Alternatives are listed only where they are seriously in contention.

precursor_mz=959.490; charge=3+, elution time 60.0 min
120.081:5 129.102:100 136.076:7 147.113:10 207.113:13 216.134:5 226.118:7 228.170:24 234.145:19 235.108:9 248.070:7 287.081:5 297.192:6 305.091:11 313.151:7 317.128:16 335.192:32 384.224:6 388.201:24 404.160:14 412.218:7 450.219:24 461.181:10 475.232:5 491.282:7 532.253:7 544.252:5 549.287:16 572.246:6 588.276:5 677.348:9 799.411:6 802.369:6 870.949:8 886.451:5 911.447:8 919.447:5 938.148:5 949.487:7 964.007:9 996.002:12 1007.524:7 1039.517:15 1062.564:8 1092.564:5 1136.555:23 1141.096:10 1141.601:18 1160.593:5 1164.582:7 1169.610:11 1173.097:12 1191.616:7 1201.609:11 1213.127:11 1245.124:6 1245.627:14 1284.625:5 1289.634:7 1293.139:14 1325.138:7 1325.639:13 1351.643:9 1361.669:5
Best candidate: VKC(cam)SGPGLSPGM(ox)VRANLPQSFQVDTSK [near certain, 99%]
Formula: C122H202N36O40S2
Theoretical neutral mass: 2875.4320 Da
Explained intensity: 76%
Bonds covered: 14 of 26
Source protein: Filamin-A (FLNA, P21333)
Protein positions: 1451-1477
Organism: Homo sapiens
Precursor neutral mass: 2875.448 Da
Residues the ladder does not order: V1-K2, P6-L8, P10-L17, P18-Q19, S20-F21
Peak assignments: imm F = 120.081; y1-18 = 129.102; y1 = 147.113; int. SF-28 = 207.113; y2-18 = 216.134; int. PQ = 226.118; b2 = 228.170; y2 = 234.145; int. SF = 235.108; int. C(cam)S = 248.070; int. C(cam)SG-18 = 287.081; int. C(cam)SG = 305.091; int. PQS = 313.151; y3 = 335.192; b3 = 388.201; y4 = 450.219; b4 = 475.232; b5 = 532.253; y5 = 549.287; int. PQSFQ = 588.276; y6 = 677.348; b8 = 799.411; b17^2+ = 870.949; b9 = 886.451; y8 = 911.447; prec-64^3+ = 938.148; y18-64^2+ = 964.007; y18^2+ = 996.002; y10 = 1136.555; y22-64^2+ = 1141.096; y22-64^2+ isotope = 1141.601; b22^2+ = 1164.582; y23-64^2+ = 1169.610; y22^2+ = 1173.097; y23^2+ = 1201.609; y24-64^2+ = 1213.127; y24^2+ = 1245.124; y24^2+ isotope = 1245.627; y25-64^2+ = 1293.139; y25^2+ = 1325.138; y25^2+ isotope = 1325.639

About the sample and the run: Sample species: Homo sapiens. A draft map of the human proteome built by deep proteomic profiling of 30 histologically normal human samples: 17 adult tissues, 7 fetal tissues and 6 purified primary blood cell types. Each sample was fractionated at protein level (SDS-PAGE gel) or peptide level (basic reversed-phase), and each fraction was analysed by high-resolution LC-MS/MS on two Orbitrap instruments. Sample conditions: clinical group: histologically normal; time: adult; material: gallbladder; extract: basic reversed-phase peptide fractionation; method: basic reversed-phase fractionation, LTQ Orbitrap Elite; fraction: 19. The proteins were cleaved with trypsin. The spectra were recorded with HCD fragmentation.